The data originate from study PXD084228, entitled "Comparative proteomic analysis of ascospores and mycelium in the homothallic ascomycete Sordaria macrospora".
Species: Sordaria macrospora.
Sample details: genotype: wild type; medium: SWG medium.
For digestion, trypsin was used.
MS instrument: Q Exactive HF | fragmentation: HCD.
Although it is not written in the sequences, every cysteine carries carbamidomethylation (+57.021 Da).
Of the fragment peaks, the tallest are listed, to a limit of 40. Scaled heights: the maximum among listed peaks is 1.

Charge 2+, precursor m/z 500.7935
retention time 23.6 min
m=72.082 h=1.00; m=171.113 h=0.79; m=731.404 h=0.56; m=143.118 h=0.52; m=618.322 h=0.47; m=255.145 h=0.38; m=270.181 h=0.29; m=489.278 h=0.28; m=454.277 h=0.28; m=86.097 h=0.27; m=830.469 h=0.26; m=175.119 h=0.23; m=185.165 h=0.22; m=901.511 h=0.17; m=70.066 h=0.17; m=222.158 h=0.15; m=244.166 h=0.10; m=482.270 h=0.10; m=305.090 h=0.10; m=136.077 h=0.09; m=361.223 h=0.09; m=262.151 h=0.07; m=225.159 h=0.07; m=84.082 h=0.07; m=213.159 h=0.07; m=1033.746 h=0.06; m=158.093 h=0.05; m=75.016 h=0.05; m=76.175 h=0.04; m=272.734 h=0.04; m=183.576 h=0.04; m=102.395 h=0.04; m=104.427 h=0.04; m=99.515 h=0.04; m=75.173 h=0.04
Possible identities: {"VAVLEQVSR": 0.99}
Modified residues: none
Molecular formula: C43H77N13O14
Calculated monoisotopic mass: 999.5713 Da
Precursor mass error: +1.2 ppm
Matched intensity: 74%
Bond coverage: 8 of 8
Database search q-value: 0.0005
Protein: Sulfite reductase [NADPH] subunit beta (SMACR_07163, A0A8S8ZTY8)
Precursor neutral mass: 999.572 Da
Annotated peaks:
m=72.082 h=1.00 = V immonium; m=171.113 h=0.79 = b2; m=731.404 h=0.56 = y6; m=143.118 h=0.52 = a2; m=618.322 h=0.47 = y5; m=255.145 h=0.38 = n/a; m=270.181 h=0.29 = b3; m=489.278 h=0.28 = y4; m=454.277 h=0.28 = n/a; m=86.097 h=0.27 = L/I immonium; m=830.469 h=0.26 = y7; m=175.119 h=0.23 = y1; m=185.165 h=0.22 = int. VL-CO; m=901.511 h=0.17 = y8; m=70.066 h=0.17 = n/a; m=222.158 h=0.15 = n/a; m=244.166 h=0.10 = n/a; m=482.270 h=0.10 = n/a; m=305.090 h=0.10 = n/a; m=136.077 h=0.09 = n/a; m=361.223 h=0.09 = y3; m=262.151 h=0.07 = y2; m=225.159 h=0.07 = n/a; m=84.082 h=0.07 = n/a; m=213.159 h=0.07 = int. VL; m=1033.746 h=0.06 = n/a; m=158.093 h=0.05 = y1-NH3; m=75.016 h=0.05 = n/a; m=76.175 h=0.04 = n/a; m=272.734 h=0.04 = n/a; m=183.576 h=0.04 = n/a; m=102.395 h=0.04 = n/a; m=104.427 h=0.04 = n/a; m=99.515 h=0.04 = n/a; m=75.173 h=0.04 = n/a